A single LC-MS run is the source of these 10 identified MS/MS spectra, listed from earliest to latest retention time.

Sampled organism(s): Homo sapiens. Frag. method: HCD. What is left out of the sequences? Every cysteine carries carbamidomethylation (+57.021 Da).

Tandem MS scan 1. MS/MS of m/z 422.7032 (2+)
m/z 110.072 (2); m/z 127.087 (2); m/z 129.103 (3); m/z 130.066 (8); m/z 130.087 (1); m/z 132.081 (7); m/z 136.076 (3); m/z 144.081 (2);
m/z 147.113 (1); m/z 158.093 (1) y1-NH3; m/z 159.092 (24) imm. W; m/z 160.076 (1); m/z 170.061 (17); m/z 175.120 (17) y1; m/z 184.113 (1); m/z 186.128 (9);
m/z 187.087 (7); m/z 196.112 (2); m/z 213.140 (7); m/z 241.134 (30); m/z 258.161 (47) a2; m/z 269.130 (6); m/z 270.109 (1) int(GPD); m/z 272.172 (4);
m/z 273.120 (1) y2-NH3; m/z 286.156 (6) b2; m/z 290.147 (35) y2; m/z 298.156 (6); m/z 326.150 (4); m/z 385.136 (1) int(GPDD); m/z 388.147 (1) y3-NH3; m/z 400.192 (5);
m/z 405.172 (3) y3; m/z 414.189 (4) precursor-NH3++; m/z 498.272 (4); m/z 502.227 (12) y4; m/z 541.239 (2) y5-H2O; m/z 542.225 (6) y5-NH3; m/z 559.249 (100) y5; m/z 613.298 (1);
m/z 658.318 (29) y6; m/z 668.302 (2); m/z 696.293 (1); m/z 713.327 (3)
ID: WVGPDDR - 99%

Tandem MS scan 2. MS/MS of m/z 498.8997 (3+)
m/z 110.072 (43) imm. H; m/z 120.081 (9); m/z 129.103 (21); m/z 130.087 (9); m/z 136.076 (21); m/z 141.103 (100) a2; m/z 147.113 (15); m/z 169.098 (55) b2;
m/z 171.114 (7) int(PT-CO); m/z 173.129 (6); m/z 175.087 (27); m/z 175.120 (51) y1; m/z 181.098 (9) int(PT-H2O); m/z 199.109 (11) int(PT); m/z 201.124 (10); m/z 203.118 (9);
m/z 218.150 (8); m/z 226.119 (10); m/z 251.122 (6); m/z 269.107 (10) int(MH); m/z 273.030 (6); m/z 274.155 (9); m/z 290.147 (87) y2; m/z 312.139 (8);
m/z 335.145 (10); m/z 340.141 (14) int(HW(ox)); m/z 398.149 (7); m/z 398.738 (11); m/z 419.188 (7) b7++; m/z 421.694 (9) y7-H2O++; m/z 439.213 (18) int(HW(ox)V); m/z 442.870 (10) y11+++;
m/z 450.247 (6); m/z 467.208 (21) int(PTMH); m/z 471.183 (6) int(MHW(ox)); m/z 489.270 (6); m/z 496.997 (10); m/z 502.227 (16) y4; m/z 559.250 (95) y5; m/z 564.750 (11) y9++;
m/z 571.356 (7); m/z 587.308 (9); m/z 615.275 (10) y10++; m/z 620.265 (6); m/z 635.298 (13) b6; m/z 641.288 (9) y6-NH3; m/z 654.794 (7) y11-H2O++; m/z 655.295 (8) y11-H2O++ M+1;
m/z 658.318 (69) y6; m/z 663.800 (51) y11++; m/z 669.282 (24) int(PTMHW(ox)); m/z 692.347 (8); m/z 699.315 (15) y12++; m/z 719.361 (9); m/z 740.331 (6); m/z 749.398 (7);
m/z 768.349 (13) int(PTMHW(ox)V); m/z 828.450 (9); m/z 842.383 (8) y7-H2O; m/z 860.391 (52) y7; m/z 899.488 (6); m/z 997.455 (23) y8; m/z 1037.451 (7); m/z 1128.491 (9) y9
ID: PAPTMHW(ox)VGPDDR - 99%

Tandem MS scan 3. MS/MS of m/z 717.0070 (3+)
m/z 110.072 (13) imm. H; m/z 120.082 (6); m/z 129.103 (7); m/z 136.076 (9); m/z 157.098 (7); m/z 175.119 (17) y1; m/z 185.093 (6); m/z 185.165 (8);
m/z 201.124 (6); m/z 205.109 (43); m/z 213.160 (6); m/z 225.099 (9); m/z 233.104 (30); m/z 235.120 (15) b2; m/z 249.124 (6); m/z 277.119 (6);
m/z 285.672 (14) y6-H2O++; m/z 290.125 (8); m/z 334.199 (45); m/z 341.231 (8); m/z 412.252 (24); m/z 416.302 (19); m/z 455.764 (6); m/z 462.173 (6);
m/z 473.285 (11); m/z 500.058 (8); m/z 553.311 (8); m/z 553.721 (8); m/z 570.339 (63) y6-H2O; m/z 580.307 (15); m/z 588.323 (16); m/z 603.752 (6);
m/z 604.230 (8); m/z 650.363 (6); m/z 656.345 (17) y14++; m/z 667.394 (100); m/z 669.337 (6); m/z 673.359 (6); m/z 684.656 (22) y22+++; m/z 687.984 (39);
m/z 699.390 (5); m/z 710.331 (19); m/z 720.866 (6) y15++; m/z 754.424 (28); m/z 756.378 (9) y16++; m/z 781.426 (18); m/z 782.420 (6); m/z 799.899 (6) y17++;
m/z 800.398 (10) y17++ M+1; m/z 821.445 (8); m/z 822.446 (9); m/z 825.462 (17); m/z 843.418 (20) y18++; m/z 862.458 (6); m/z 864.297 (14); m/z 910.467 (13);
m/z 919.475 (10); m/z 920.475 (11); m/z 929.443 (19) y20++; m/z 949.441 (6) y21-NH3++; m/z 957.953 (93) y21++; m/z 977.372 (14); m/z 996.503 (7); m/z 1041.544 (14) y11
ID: PHGGN(deam)SSAEGGRPGPSDIAASAR - 90%

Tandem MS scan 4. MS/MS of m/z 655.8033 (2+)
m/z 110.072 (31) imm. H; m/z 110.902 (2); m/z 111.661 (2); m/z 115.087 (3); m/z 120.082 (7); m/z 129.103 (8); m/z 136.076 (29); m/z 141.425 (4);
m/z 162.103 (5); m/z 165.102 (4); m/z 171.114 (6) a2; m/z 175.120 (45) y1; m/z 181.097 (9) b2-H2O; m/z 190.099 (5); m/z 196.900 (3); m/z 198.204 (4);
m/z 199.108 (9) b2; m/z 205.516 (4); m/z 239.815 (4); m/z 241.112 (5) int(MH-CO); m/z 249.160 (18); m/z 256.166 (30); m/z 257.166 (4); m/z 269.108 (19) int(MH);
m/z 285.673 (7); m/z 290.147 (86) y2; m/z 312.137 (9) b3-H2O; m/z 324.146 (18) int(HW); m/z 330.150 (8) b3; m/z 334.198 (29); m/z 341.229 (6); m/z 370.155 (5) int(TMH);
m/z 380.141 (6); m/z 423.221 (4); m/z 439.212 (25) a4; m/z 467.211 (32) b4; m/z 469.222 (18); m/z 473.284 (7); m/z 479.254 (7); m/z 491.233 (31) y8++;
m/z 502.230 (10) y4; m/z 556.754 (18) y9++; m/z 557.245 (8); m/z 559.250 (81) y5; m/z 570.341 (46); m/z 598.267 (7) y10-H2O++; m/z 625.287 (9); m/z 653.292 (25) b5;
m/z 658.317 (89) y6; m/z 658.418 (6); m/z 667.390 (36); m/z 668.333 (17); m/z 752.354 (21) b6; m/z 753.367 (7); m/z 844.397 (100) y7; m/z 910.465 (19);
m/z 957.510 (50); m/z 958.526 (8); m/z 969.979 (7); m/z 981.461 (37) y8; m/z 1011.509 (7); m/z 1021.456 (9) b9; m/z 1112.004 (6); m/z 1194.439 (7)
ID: PTMHWVGPDDR - 99%

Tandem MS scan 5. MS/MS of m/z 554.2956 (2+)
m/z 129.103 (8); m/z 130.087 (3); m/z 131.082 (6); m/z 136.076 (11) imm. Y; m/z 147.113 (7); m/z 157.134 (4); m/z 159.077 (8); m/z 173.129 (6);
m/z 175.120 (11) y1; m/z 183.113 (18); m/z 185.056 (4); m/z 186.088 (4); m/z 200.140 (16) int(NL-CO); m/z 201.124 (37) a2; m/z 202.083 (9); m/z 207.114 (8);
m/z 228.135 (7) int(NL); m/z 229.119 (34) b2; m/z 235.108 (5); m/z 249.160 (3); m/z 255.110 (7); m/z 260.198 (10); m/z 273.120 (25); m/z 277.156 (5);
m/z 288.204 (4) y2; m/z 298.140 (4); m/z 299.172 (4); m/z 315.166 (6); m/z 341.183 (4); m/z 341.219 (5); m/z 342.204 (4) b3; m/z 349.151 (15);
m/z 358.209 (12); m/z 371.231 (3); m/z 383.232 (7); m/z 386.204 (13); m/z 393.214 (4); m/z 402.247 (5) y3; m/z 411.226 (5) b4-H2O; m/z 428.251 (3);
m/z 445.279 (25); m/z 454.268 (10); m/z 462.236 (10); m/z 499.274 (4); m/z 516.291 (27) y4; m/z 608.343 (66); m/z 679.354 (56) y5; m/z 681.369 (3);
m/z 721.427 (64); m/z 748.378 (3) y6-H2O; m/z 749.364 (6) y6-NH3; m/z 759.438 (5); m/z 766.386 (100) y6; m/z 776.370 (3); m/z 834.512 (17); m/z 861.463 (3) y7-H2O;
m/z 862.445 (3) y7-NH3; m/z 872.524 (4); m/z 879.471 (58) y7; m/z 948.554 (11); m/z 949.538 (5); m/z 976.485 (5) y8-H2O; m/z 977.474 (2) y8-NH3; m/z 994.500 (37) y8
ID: LDLSYNNLR - 90% or LDLSYNNIR - 10%

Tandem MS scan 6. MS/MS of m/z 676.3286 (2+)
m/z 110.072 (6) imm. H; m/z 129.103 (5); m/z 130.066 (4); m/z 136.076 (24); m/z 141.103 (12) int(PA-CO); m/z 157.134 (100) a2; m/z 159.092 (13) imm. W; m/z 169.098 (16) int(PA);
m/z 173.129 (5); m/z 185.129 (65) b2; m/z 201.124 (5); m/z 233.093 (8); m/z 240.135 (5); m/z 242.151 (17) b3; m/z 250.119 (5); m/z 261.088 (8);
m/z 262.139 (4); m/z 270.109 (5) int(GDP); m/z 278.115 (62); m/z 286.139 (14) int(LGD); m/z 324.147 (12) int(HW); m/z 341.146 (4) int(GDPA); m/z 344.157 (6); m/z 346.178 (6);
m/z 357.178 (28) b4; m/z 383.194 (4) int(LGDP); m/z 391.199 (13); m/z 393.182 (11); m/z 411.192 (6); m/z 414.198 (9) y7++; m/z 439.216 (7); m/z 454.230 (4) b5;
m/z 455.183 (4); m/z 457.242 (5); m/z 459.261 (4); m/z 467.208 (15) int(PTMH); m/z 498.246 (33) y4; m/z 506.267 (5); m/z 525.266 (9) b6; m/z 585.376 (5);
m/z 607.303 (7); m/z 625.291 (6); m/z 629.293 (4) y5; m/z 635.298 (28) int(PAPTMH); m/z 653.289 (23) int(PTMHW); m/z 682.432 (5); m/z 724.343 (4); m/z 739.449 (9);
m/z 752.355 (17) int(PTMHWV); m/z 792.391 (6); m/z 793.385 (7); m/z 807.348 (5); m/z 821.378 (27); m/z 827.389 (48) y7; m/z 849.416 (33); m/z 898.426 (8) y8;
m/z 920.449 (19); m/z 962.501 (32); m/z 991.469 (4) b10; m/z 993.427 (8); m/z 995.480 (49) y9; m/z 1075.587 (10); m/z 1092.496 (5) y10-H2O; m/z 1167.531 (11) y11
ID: ALGDPAPTMHWVG - 99%

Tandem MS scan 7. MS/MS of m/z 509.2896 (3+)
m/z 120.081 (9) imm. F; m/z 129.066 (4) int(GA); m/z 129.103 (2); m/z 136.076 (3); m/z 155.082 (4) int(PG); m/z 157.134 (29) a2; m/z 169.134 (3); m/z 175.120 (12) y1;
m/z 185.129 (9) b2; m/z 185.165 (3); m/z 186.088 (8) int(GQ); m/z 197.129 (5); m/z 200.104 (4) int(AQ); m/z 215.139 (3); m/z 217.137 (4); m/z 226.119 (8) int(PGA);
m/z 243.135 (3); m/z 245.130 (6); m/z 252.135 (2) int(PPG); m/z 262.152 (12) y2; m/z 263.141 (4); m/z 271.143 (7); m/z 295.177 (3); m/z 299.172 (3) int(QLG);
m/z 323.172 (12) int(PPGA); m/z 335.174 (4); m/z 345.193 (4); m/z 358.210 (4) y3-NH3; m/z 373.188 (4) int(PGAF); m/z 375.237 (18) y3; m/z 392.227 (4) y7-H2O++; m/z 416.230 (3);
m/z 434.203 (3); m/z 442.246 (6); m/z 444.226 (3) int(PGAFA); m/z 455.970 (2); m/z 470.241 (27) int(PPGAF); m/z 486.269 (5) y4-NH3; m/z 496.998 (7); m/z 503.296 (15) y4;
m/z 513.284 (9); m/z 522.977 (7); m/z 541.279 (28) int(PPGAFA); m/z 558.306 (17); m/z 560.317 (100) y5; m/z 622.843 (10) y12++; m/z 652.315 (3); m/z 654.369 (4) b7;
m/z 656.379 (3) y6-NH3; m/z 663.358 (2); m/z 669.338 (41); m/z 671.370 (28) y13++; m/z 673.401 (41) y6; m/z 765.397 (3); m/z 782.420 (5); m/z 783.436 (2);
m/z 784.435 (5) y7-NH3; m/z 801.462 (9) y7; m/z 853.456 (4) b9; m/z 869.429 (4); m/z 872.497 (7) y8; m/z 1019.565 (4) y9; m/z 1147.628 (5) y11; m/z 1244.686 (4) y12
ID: ALPPGAFAQLGQLSR - 99%

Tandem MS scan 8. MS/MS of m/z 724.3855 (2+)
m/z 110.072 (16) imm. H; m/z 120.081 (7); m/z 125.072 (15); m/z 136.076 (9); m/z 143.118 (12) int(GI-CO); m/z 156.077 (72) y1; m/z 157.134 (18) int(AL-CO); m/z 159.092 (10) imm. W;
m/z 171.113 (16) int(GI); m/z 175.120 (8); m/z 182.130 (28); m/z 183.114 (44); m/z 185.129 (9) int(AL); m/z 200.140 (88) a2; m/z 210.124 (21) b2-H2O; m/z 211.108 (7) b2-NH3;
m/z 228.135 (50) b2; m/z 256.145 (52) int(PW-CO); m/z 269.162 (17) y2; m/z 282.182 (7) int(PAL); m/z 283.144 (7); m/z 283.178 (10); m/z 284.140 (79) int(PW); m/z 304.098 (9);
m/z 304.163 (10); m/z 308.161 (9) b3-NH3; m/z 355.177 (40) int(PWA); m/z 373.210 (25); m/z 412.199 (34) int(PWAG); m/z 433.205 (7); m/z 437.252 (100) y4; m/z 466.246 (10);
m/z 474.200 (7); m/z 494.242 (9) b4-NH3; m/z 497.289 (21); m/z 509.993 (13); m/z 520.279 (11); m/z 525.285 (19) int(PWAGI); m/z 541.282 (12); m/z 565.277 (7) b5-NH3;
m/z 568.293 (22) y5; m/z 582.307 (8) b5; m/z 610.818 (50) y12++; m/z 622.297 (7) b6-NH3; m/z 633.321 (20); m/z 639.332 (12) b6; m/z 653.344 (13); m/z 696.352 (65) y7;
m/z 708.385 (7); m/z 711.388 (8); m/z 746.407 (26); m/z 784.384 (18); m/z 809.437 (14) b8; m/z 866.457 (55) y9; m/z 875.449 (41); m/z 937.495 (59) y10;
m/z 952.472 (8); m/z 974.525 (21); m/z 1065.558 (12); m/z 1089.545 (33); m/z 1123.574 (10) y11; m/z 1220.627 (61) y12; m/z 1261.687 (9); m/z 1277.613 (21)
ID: QVPWAGIGAMPALH - 99%

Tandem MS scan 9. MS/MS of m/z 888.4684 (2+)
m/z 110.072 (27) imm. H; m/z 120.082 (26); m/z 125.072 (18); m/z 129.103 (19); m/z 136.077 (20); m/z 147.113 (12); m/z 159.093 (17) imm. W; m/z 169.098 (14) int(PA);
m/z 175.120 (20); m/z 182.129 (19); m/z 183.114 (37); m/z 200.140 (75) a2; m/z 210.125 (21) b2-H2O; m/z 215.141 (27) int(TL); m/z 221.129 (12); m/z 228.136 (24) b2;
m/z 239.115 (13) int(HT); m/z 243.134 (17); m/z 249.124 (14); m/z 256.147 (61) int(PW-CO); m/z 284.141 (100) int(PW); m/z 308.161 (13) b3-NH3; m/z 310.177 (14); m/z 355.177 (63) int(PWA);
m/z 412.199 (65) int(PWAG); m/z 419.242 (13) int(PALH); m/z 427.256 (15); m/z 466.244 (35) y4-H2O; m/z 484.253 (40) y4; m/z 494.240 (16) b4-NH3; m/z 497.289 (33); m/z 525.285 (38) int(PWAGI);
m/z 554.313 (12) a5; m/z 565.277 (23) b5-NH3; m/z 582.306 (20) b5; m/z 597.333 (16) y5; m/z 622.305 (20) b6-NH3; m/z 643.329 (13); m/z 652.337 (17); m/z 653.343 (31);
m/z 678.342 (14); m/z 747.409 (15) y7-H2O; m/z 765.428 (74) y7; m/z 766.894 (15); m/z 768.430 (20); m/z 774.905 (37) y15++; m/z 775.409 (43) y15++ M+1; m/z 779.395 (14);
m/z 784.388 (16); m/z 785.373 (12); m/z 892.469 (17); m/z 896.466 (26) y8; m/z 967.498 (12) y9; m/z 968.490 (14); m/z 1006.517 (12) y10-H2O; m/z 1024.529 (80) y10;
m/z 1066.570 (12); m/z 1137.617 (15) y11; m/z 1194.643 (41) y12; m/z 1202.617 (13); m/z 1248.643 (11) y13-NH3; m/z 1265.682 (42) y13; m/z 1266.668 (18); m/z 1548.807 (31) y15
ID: QVPWAGIGAMPALHTLN - 99%

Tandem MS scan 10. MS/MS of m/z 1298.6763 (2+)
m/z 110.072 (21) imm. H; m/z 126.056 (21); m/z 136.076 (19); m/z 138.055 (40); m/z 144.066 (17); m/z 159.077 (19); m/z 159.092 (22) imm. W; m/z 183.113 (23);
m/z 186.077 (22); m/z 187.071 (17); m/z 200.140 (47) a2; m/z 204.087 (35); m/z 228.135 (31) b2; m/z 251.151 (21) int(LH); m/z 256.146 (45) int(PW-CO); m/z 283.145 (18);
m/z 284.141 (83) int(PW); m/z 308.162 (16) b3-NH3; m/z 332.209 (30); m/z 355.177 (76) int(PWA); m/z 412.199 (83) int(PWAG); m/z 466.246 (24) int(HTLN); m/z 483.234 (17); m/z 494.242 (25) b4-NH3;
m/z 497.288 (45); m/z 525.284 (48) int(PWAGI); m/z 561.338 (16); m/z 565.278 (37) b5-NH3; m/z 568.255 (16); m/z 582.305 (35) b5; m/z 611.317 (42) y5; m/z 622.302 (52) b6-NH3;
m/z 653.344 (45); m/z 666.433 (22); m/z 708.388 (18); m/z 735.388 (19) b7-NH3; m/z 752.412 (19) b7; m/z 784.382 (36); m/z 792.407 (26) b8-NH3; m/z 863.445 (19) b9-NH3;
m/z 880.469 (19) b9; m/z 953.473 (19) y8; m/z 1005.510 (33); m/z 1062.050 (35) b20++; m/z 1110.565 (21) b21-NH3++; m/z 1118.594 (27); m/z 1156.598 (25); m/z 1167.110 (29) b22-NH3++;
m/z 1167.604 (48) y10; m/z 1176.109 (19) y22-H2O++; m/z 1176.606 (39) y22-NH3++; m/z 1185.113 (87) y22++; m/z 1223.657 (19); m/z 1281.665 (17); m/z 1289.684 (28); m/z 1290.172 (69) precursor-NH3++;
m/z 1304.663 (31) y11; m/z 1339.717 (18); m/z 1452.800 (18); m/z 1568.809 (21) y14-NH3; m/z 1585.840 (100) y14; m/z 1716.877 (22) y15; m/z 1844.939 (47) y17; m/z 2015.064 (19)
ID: QVPWAGIGAMPALHTLNLDHNLID - 90%